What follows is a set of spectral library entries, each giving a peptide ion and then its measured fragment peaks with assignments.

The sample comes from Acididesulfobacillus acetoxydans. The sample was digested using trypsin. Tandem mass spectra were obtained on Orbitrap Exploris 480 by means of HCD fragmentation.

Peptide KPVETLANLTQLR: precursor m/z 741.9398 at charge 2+
101.071 <1316> Q immonium; 102.056 <1301> E immonium;
110.072 <1628>; 120.081 <3223>;
129.103 <8055>; 133.062 <1224>;
136.077 <1348>; 147.114 <1201>;
169.135 <2533> PV-28 internal; 175.119 <5472> y1;
183.148 <952>; 186.125 <1872>;
197.130 <2139> PV internal; 206.277 <1182>;
226.157 <1399> b2; 271.141 <1209>;
307.215 <1686> b3-18; 326.173 <2017> PVE internal;
343.163 <858>; 384.228 <1157>;
427.228 <1120>; 440.206 <1002>;
537.298 <1221> b5-18; 571.801 <1778>;
629.347 <1774>; 666.874 <1109>;
668.404 <1668> b6; 670.382 <1108>;
677.889 <3726> y12^2; 685.326 <1478>;
685.832 <2883>; 732.935 <7292> precursor-18^2;
733.438 <9999> precursor-18^2 isotope; 736.714 <1279>;
737.394 <4058>; 739.430 <1084> b7;
744.431 <2850> y6; 764.956 <1786>;
808.432 <1154>; 815.478 <4448> y7;
816.458 <1459>; 829.410 <1321>;
846.495 <1461>; 846.998 <1776>;
873.405 <1268>; 874.475 <2192>;
928.553 <2610> y8; 986.489 <2052>;
1029.608 <5507> y9; 1099.572 <2408>;
1158.662 <7193> y10; 1257.719 <5090> y11;
1273.615 <1194>; 1308.726 <1521> b12;
1354.770 <6035> y12
Est. probability: 99%

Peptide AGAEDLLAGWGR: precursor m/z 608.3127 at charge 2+
101.072 <477> a2; 102.056 <564> E immonium;
110.072 <1205>; 120.082 <561>;
127.260 <267>; 129.066 <1754> b2;
129.103 <1749>; 136.077 <486>;
141.066 <339>; 143.119 <380>;
155.083 <1236>; 171.113 <323>;
173.094 <388> AE-28 internal; 175.121 <1049> y1;
197.130 <446>; 200.104 <1797> b3;
201.089 <1177> AE internal; 201.124 <378>;
215.141 <270>; 226.160 <280>;
227.067 <327> ED-18 internal; 232.142 <1181> y2;
245.079 <491> ED internal; 258.112 <729> GAE internal;
259.527 <259>; 268.165 <278>;
316.117 <937> AED internal; 329.148 <776> b4;
354.872 <398>; 358.165 <298> EDL internal;
373.137 <794> GAED internal; 397.213 <335>;
398.172 <382>; 401.200 <291> y3-17;
418.224 <708> y3; 426.166 <792> b5-18;
434.765 <291>; 444.175 <1188> b5;
458.223 <368>; 463.274 <674>;
468.215 <287>; 475.244 <5292> y4;
486.220 <367>; 511.259 <489>;
512.238 <1226>; 529.264 <660> a6;
532.304 <470>; 539.249 <417> b6-18;
546.281 <9999> y5; 557.256 <1114> b6;
581.298 <288>; 599.297 <412>;
625.320 <326>; 637.379 <274>;
642.351 <273>; 659.366 <8481> y6;
772.451 <4233> y7; 789.203 <446>;
887.480 <5356> y8; 931.492 <303>;
998.526 <512>; 1016.519 <2375> y9;
1017.536 <1214>; 1087.560 <451> y10
Est. probability: 99%

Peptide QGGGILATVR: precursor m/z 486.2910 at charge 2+
101.071 <1360> a1; 110.072 <959>;
129.103 <890>; 136.076 <4289>;
140.083 <375>; 143.119 <518>;
158.093 <381> a2; 168.077 <729> b2-18;
173.130 <446> TV-28 internal; 175.120 <3076> y1;
183.114 <458> TV-18 internal; 183.150 <947>;
185.166 <379>; 186.089 <379> b2;
199.182 <2671>; 200.141 <468>;
201.124 <1059> TV internal; 227.177 <1067>;
255.111 <603>; 257.163 <439> y2-17;
272.173 <403>; 283.106 <1360> b4-17;
298.142 <395>; 328.698 <924>;
368.194 <3047>; 370.219 <618>;
375.236 <1199> y3; 395.205 <396> b5-18;
396.188 <1566> b5-17; 402.228 <516>;
413.266 <484>; 441.257 <1250>;
446.274 <5053> y4; 449.762 <512>;
458.765 <591>; 467.254 <431>;
468.273 <369>; 473.321 <514>;
477.282 <9999> precursor-18^2; 489.776 <610>;
498.288 <5893>; 516.280 <385>;
527.308 <560>; 547.822 <1780>;
555.302 <3540>; 559.359 <7958> y5;
566.806 <950>; 570.334 <761>;
602.365 <455>; 603.340 <776>;
611.852 <524>; 616.343 <575>;
672.450 <720> y6; 689.398 <1161>;
690.383 <543>; 718.368 <770>;
729.466 <709> y7; 768.400 <582>;
786.492 <2229> y8; 803.440 <2031>;
843.510 <1870> y9; 846.429 <607>;
916.522 <765>; 933.498 <405>
Est. probability: 99%

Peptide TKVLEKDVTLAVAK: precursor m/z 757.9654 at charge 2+
129.103 <9999> y1-18; 147.115 <3103> y1;
169.135 <4555>; 175.120 <2108>;
213.090 <1269>; 217.139 <5467>;
218.152 <3696> y2; 230.152 <4231> b2;
258.112 <1163>; 303.205 <1913>;
311.214 <1284> b3-18; 317.224 <2355> y3;
329.219 <4035> b3; 369.256 <1559>;
428.253 <1394>; 442.306 <1928> b4;
456.252 <3128>; 520.783 <1441>;
524.275 <1230>; 537.315 <1178> y10^2;
552.780 <2723>; 555.325 <2068> b10-18^2;
571.349 <3040> b5; 593.862 <1952> y11^2;
599.862 <2907> b11^2; 638.339 <1116>;
643.397 <7185> y12^2; 649.397 <1592> b12^2;
655.825 <1387>; 672.346 <2541>;
680.614 <2990>; 680.864 <1550>;
696.361 <2375>; 696.610 <7552>;
696.865 <3854>; 699.438 <1256> b6;
701.481 <1315>; 707.448 <1859> y13^2;
713.626 <1885>; 735.960 <1210>;
739.398 <1196>; 748.962 <1148> precursor-18^2;
755.435 <2525>; 800.427 <1462>;
816.495 <2603> y8; 858.123 <1382>;
907.161 <1250>; 928.157 <1291>;
928.491 <2929>; 928.809 <3158>;
929.161 <1988>; 944.582 <5206> y9;
945.598 <1733>; 1007.528 <1549>;
1040.571 <1168>; 1047.570 <1370>;
1073.623 <5050> y10; 1074.654 <1324>;
1104.563 <1862>; 1139.661 <1112>;
1186.711 <6421> y11; 1198.710 <1919> b11;
1285.781 <2872> y12; 1297.794 <2483> b12
Est. probability: 99%

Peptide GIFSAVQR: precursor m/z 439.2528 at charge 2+
110.072 <1027>; 120.081 <9999> F immonium;
129.103 <1804>; 136.076 <458>;
143.119 <8158> a2; 147.113 <607>;
157.111 <523> y1-18; 169.135 <577>;
171.114 <1681> b2; 175.120 <2986> y1;
178.167 <427>; 199.182 <724>;
207.113 <1074>; 229.661 <1131>;
245.127 <449>; 286.154 <519> y2-17;
288.202 <630>; 303.181 <563> y2;
345.191 <497> y6-18^2; 354.196 <554> y6^2;
357.292 <445>; 364.703 <515>;
365.205 <1031>; 389.260 <918>;
400.238 <513>; 402.249 <1597> y3;
473.283 <3274> y4; 487.277 <1379>;
506.228 <518>; 514.740 <479>;
533.278 <1279>; 542.302 <499> y5-18;
544.792 <1280>; 557.351 <525>;
560.319 <7338> y5; 570.303 <569>;
601.333 <1205>; 631.346 <885>;
632.348 <1893>; 689.367 <660>;
706.352 <798>; 707.387 <8300> y6;
707.531 <781>; 729.400 <989>;
742.391 <526>; 765.429 <557>;
777.376 <939>
Est. probability: 99%